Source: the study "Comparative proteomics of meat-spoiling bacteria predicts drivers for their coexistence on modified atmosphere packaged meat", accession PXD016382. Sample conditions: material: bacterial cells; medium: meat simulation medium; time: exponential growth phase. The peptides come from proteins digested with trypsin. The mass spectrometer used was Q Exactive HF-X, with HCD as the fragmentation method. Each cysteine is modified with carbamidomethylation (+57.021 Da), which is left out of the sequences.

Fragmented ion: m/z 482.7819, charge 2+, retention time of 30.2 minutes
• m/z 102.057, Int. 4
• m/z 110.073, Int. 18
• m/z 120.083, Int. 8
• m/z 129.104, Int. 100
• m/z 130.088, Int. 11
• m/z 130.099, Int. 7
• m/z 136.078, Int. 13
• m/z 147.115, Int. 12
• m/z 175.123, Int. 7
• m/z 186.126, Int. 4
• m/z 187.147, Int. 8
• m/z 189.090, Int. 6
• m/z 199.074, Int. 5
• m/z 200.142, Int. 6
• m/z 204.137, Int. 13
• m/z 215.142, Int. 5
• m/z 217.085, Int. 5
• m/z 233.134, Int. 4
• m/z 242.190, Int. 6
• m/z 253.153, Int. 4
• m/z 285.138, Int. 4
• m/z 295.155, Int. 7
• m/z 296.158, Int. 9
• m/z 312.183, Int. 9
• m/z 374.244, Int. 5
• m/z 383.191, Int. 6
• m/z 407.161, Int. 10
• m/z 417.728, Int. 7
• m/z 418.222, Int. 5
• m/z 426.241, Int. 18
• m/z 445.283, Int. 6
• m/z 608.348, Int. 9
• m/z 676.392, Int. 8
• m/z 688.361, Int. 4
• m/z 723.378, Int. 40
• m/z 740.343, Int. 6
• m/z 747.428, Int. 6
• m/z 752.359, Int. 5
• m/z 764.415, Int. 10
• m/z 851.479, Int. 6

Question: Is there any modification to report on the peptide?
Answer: No, nothing to report.

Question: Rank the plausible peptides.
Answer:
1) LKDYAGIGK	99%

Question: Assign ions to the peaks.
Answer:
129.10 → y1-H2O
130.09 → y1-NH3
136.08 → Imm-Y
147.12 → y1
186.13 → y2-H2O
204.14 → y2
242.19 → b2
374.24 → y4
407.16 → int DYAG
417.73 → y8-NH3++
426.24 → y8++
445.28 → y5
608.35 → y6
723.38 → y7
851.48 → y8

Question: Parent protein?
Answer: 3-hydroxyacyl-[acyl-carrier-protein] dehydratase FabZ (fabZ, A0AAW9K3A8, Carnobacterium maltaromaticum), residues 114 to 122.

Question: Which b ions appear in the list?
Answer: b2.

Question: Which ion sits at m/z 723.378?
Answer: Peak m/z 723.378 -> y7: the last 7 residues (DYAGIGK), charge 1+.